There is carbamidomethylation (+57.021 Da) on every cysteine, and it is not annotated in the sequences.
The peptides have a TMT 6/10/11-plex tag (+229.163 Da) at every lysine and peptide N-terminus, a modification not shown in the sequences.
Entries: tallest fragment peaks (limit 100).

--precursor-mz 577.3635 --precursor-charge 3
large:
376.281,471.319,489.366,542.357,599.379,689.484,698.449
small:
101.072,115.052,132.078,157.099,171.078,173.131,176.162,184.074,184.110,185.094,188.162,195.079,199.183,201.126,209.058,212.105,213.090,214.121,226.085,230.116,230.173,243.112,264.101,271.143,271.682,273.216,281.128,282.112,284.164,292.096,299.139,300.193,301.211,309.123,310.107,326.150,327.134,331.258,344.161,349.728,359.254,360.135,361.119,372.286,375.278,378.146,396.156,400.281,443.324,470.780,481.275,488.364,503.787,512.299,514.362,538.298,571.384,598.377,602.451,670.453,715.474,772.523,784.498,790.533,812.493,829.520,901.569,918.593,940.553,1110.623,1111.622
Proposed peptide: AVAAGVNQTSLIK, probability 99%
Modifications: only the fixed ones
Theoretical neutral mass: 1729.0504 Da
Explained intensity: 86%
Bonds covered: 12 of 12
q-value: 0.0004
Source protein: 60 kDa chaperonin (Dhaf_0740, B8FW18)
Protein positions: 105-117
Organism: Desulfitobacterium hafniense
Observed mass: 1729.069 Da
What each peak is: 376.281 = y1; 489.366 = y2; 602.451 = y3; 689.484 = y4; 790.533 = y5; 918.593 = y6; 301.211 = b1; 400.281 = b2; 471.319 = b3; 542.357 = b4; 599.379 = b5; 698.449 = b6; 812.493 = b7; 940.553 = b8; 359.254 = y1-NH3; 772.523 = y5-H2O; 901.569 = y6-NH3; 1110.623 = b10-H2O; 273.216 = a1; 372.286 = a2; 443.324 = a3; 514.362 = a4; 571.384 = a5; 670.453 = a6; 784.498 = a7; 157.099 = int(GV); 173.131 = int(SL-CO); 201.126 = int(SL); 212.105 = int(QT-H2O); 214.121 = int(VN); 230.116 = int(QT); 243.112 = int(NQ); 271.143 = int(GVN); 326.150 = int(NQT-H2O); 344.161 = int(NQT); 101.072 = immonium Q; 230.173 = intact tag; 1111.622 = b10-H2O iso1

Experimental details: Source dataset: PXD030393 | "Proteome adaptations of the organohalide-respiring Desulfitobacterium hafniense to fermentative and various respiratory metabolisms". Sample organism: Desulfitobacterium hafniense DCB-2. Conditions of this sample: strain: DCB-2; material: cells; extract: OFF-Gel peptide fraction; fraction: 12. The sample was digested using trypsin. Instrument: Orbitrap Fusion Lumos; fragmentation: HCD.